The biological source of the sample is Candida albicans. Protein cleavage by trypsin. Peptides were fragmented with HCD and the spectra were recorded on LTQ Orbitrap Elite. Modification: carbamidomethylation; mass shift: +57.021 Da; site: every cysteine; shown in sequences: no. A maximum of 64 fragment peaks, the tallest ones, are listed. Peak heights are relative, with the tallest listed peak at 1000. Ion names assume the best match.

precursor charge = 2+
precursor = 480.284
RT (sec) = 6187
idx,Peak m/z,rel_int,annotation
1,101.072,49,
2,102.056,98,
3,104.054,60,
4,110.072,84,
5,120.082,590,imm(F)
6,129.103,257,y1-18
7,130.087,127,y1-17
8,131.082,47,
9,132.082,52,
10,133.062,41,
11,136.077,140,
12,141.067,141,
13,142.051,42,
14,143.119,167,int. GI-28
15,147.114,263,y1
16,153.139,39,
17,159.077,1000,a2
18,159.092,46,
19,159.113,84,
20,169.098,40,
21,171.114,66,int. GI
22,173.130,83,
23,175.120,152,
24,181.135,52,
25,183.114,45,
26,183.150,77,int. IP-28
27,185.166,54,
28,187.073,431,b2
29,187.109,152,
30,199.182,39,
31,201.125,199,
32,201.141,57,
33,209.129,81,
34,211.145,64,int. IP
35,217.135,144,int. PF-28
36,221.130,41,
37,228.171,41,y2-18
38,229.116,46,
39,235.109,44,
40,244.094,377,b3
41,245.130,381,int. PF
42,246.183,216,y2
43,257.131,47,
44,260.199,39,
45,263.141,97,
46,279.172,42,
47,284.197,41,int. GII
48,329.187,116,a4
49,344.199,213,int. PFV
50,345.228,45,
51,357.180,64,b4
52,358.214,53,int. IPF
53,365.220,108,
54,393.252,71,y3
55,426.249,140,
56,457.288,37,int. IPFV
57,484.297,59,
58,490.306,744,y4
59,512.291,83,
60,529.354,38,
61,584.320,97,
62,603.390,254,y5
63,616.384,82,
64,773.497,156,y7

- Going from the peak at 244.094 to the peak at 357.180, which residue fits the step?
  The observed gap, 113.086, agrees with the residue mass of leucine or isoleucine (L/I), 113.084.

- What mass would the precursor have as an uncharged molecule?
  958.553 Da, obtained as 2 × (m/z − 1.00728).

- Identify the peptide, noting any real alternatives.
  DAGIIPFVK
Confidence in the match: 0.99

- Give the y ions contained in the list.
  y1, y2, y3, y4, y5 and y7.

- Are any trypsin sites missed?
  No.

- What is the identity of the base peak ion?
  m/z 159.077 represents a2, namely the first 2 residues (DA), charge 1+, minus CO.

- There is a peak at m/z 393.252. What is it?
  The ion at m/z 393.252 is y3, corresponding to the last 3 residues (FVK), charge 1+.